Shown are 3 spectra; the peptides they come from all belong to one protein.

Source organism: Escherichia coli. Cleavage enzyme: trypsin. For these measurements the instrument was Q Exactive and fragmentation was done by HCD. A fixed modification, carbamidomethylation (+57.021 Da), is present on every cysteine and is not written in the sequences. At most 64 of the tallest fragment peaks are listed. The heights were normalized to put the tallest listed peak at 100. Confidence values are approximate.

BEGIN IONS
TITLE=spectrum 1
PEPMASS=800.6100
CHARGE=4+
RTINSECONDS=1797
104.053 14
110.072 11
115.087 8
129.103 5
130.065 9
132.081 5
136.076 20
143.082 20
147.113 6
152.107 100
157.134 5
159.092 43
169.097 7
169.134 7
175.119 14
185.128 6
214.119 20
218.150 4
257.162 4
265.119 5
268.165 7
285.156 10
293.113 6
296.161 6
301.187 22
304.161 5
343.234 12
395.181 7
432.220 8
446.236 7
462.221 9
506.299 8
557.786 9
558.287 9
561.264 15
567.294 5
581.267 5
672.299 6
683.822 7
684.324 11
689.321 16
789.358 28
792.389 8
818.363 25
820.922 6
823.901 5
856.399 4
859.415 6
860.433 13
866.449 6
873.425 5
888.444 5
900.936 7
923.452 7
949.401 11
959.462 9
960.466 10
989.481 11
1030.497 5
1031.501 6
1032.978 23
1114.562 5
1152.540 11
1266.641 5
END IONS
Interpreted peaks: y1+ 175.119, y2+ 304.161, y3+ 432.220, y4+ 561.264, y5+ 689.321, y6+ 818.363, y7+ 949.401, b2+ 265.119, b6+ 672.299, b11+ 1266.641, b15++ 823.901, b16++ 859.415, b19++ 1032.978, b17-H2O++ 900.936, imm M 104.053, imm H 110.072, imm Y 136.076, imm W 159.092
Plausible peptides:
* YTGVNHK[Crotonyl]IGEVHDGAATMDWMEQEQER	90%

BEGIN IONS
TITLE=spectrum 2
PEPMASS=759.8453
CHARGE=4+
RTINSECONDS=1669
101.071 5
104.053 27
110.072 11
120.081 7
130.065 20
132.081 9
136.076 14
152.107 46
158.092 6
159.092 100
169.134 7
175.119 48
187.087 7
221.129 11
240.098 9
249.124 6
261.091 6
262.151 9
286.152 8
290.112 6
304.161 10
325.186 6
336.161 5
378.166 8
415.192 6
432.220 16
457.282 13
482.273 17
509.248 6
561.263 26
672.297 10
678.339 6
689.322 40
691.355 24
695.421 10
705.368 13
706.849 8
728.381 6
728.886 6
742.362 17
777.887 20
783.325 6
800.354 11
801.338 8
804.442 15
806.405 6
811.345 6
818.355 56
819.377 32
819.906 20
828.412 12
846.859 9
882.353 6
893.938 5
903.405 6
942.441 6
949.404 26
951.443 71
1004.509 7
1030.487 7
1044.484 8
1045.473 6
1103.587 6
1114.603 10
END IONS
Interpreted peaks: y1+ 175.119, y2+ 304.161, y3+ 432.220, y4+ 561.263, y5+ 689.322, y7+ 949.404, b5+ 509.248, b6+ 705.368, b9+ 1004.509, b10+ 1103.587, b12++ 678.339, b13++ 706.849, b14++ 742.362, b15++ 777.887, b16++ 828.412, b17++ 893.938, b18++ 951.443, b19++ 1044.484, y1-NH3+ 158.092, y2-H2O+ 286.152, y3-NH3+ 415.192, y5-NH3+ 672.297, y5-H2O++ 336.161, y6-H2O+ 800.354, y6-NH3+ 801.338, b18-H2O++ 942.441, internal ME 261.091, imm Q 101.071, imm M 104.053, imm H 110.072, imm W 159.092
Plausible peptides:
* TGVNHK[Crotonyl]IGEVHDGAATMDWMEQEQER	90%

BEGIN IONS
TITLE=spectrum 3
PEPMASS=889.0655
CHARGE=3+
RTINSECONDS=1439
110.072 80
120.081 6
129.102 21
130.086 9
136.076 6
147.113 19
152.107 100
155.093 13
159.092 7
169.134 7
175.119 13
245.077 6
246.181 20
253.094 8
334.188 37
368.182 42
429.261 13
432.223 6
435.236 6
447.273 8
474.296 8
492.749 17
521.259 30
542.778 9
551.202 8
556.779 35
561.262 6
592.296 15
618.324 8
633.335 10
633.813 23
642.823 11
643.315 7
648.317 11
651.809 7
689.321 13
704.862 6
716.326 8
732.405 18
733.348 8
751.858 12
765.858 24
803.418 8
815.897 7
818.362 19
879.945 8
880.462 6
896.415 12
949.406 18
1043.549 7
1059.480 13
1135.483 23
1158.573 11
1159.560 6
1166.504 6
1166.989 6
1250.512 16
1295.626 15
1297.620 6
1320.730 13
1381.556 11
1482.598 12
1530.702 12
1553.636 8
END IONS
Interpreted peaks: y1+ 175.119, y3+ 432.223, y4+ 561.262, y5+ 689.321, y6+ 818.362, y7+ 949.406, y8+ 1135.483, y9+ 1250.512, y10+ 1381.556, y11+ 1482.598, y12+ 1553.636, y20++ 1166.504, b2+ 334.188, b3+ 447.273, b5+ 633.335, b6+ 732.405, b7++ 435.236, b8++ 492.749, b9++ 521.259, b10++ 556.779, b11++ 592.296, b12++ 642.823, b14+ 1530.702, b14++ 765.858, b3-H2O+ 429.261, b12-H2O++ 633.813, internal HD 253.094, imm H 110.072, imm W 159.092
Plausible peptides:
* HK[Crotonyl]IGEVHDGAATMDWMEQEQER	90%

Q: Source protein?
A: Elongation factor G (fusA, P0A6N0).

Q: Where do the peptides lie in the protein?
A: YTGVNHKIGEVHDGAATMDWMEQEQER (33-59), TGVNHKIGEVHDGAATMDWMEQEQER (34-59), HKIGEVHDGAATMDWMEQEQER (38-59).

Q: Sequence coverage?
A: 27 of 704 residues, which is 4%.